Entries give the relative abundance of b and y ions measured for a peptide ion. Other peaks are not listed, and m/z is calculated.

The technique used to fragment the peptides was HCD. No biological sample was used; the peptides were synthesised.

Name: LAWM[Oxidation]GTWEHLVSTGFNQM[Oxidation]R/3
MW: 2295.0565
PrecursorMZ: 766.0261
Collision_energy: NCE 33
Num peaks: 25
175.119 461 y1
185.128 377 b2
322.154 74 y2
371.208 248 b3
450.213 47 y3
518.243 73 b4
564.256 156 y4
564.750 107 b9(2+)
653.322 101 y11(2+)
711.324 98 y5
768.346 339 y6
810.883 99 y13(2+)
861.407 81 y14(2+)
862.392 49 b7
869.393 283 y7
889.918 259 y15(2+)
956.425 999 y8
963.435 270 y16(2+)
1055.494 661 y9
1056.475 398 y17(2+)
1061.480 57 b18(2+)
1091.994 68 y18(2+)
1128.493 55 b9
1168.578 294 y10
1305.637 117 y11

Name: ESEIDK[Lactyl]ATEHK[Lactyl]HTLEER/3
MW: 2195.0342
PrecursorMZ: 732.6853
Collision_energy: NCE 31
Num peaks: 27
175.119 705 y1
217.082 999 b2
304.162 361 y2
346.124 277 b3
433.204 81 y3
459.209 53 b4
492.759 33 y7(2+)
538.243 28 b9(2+)
546.288 67 y4
561.289 246 y8(2+)
625.810 147 y9(2+)
647.336 140 y5
676.334 536 y10(2+)
706.831 33 b11(2+)
711.852 482 y11(2+)
784.395 414 y6
811.910 621 y12(2+)
869.424 946 y13(2+)
925.966 600 y14(2+)
946.436 142 b8
984.511 168 y7
990.487 273 y15(2+)
1034.003 192 y16(2+)
1075.479 16 b9
1121.570 69 y8
1250.612 47 y9
1422.697 19 y11

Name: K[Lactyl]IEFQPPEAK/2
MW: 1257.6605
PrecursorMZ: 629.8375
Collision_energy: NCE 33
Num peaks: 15
147.113 208 y1
218.150 81 y2
314.207 265 b2
347.193 15 y3
408.219 10 b6(2+)
443.250 160 b3
444.245 130 y4
521.266 38 b8(2+)
541.298 999 y5
590.318 18 b4
669.357 43 y6
718.377 28 b5
816.425 110 y7
945.468 361 y8
1058.552 63 y9

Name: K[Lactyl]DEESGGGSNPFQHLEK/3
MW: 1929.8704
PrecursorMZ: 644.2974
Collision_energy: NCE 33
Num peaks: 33
147.113 231 y1
276.155 135 y2
316.150 364 b2
359.648 17 b6(2+)
388.159 66 b7(2+)
389.239 145 y3
416.670 25 b8(2+)
445.193 257 b3
449.743 553 y7(2+)
460.186 50 b9(2+)
506.764 68 y8(2+)
526.298 242 y4
550.280 22 y9(2+)
574.235 114 b4
635.812 52 y12(2+)
654.357 179 y5
661.268 50 b5
679.328 106 y13(2+)
718.289 29 b6
775.310 44 b7
801.425 237 y6
808.371 46 y15(2+)
832.332 111 b8
865.884 105 y16(2+)
898.478 999 y7
919.364 31 b9
1012.521 103 y8
1033.407 35 b10
1099.553 56 y9
1156.575 36 y10
1213.596 48 y11
1270.617 77 y12
1357.650 50 y13

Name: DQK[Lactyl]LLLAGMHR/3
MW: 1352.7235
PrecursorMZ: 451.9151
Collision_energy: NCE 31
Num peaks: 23
156.593 28 y2(2+)
175.119 337 y1
222.113 48 y3(2+)
222.608 20 b3(2+)
244.093 241 b2
250.624 195 y4(2+)
286.142 273 y5(2+)
312.178 196 y2
335.692 10 b5(2+)
342.684 158 y6(2+)
399.226 76 y7(2+)
443.218 245 y3
444.209 578 b3
455.768 31 y8(2+)
500.240 855 y4
555.826 103 y9(2+)
557.293 380 b4
571.277 999 y5
670.377 233 b5
684.361 494 y6
783.461 45 b6
797.445 309 y7
910.529 105 y8

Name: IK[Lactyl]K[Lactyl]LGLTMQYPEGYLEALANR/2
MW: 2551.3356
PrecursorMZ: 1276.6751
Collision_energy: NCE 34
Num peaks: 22
175.119 177 y1
289.162 76 y2
314.207 536 b2
360.199 146 y3
473.283 101 y4
514.324 650 b3
544.320 216 y5
627.408 74 b4
673.363 88 y6
684.429 139 b5
786.447 106 y7
797.513 60 b6
949.510 36 y8
1006.532 215 y9
1135.574 53 y10
1232.627 999 y11
1395.690 424 y12
1523.749 180 y13
1654.789 175 y14
1755.837 239 y15
1868.921 61 y16
1925.943 153 y17

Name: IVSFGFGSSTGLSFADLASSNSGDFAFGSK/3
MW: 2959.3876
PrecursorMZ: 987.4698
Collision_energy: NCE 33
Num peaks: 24
147.113 285 y1
213.160 339 b2
234.145 166 y2
255.140 124 y5(2+)
291.166 475 y3
300.192 146 b3
438.235 656 y4
504.282 72 b5
509.272 446 y5
515.235 48 y10(2+)
651.350 107 b6
656.340 372 y6
771.367 126 y7
828.389 313 y8
915.421 440 y9
1029.464 386 y10
1116.496 548 y11
1153.589 261 b12
1203.528 999 y12
1274.565 593 y13
1387.649 172 y14
1502.676 144 y15
1573.713 145 y16
1573.753 145 b16

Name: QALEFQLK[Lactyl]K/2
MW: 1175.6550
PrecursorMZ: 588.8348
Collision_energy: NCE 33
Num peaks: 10
147.113 367 y1
200.103 16 b2
313.187 76 b3
347.229 999 y2
442.230 173 b4
460.313 399 y3
589.298 993 b5
717.357 33 b6
1030.557 40 b8
1048.604 37 y8

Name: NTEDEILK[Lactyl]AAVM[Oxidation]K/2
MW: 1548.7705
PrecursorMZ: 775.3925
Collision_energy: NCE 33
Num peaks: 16
147.113 435 y1
216.098 990 b2
294.148 755 y2
345.140 222 b3
393.217 530 y3
460.167 367 b4
464.254 627 y4
535.291 996 y5
589.210 338 b5
702.294 115 b6
735.407 759 y6
848.491 999 y7
961.575 332 y8
1090.618 172 y9
1205.645 370 y10
1334.687 268 y11